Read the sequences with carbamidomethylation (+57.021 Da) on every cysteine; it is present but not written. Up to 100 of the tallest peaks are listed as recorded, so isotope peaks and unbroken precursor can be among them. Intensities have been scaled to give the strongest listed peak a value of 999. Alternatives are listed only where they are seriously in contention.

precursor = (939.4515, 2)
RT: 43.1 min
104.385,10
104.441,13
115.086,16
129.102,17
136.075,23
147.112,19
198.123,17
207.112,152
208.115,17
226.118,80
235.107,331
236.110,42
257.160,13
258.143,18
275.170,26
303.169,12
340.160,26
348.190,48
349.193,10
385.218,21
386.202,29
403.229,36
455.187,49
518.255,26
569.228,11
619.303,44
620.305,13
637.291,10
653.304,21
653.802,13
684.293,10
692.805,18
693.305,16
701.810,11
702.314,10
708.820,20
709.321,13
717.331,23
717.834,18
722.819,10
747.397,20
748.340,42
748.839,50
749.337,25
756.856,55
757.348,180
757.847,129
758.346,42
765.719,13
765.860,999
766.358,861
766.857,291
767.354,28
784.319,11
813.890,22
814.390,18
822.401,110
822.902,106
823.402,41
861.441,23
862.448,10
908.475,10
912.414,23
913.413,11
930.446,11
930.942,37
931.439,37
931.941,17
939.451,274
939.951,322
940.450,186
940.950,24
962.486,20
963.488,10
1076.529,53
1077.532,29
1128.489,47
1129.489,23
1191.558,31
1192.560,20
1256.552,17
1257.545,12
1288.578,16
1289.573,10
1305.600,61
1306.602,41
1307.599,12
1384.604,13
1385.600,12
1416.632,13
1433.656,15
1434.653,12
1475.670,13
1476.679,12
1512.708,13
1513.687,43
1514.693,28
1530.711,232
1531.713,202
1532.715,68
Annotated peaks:
y13^2+	765.860
y13^2+ 13C	766.358
b2	235.107
parent^2+ 13C	939.951
y13^2+ 13C2	766.857
parent^2+	939.451
y13	1530.711
y13 13C	1531.713
parent^2+ 13C2	940.450
y13-17^2+	757.348
a2	207.112
y13-17^2+ 13C	757.847
y14^2+	822.401
y14^2+ 13C	822.902
internal PQ	226.118
y13 13C2	1532.715
y11	1305.600
y13-18^2+	756.856
y9	1076.529
internal PQND	455.187
b3	348.190
y5	619.303
y13-17	1513.687
y13-17^2+ 13C2	758.346
b2 13C	236.110
y11 13C	1306.602
y14^2+ 13C2	823.402
parent-17^2+ 13C	931.439
parent-17^2+	930.942
y3	403.229
y10	1191.558
y9 13C	1077.532
y3-17	386.202
y13-17 13C	1514.693
y13^2+ 13C3	767.354
internal PQN	340.160
y4	518.255
y2	275.170
parent^2+ 13C3	940.950
y12^2+	717.331
Imm-Y	136.075
y7	861.441
y14-17^2+	813.890
y11^2+	653.304
y3-18	385.218
y8	962.486
y10 13C	1192.560
y12-17^2+	708.820
y6	747.397
y1	147.112
y14-17^2+ 13C	814.390
y2-17	258.143
y12^2+ 13C	717.834
internal PQ-28	198.123
parent-17^2+ 13C2	931.941
a2 13C	208.115
y1-18	129.102
y11-17	1288.578
y12	1433.656
y12-17	1416.632
y12-17^2+ 13C	709.321
y2-18	257.160
y5 13C	620.305
y13-18	1512.708
b13	1475.670
y11^2+ 13C	653.802
b13 13C	1476.679
y12 13C	1434.653
y11 13C2	1307.599
parent-18^2+	930.446
internal PQNDN	569.228
y11-17 13C	1289.573
y8 13C	963.488
y7 13C	862.448
b3 13C	349.193
Peptide: AYIPQNDNTNKTDQQK (confidence 0.99)
Chemical formula: C78H124N24O30; Calculated mass: 1876.8915 Da; Matched intensity: 93%; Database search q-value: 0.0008; Measured neutral mass: 1876.888 Da; Termini: one end was not made by the enzyme; Order taken from the database: A1-Y2

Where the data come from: Digestion: trypsin. Recorded with HCD fragmentation (instrument: Orbitrap Exploris 480).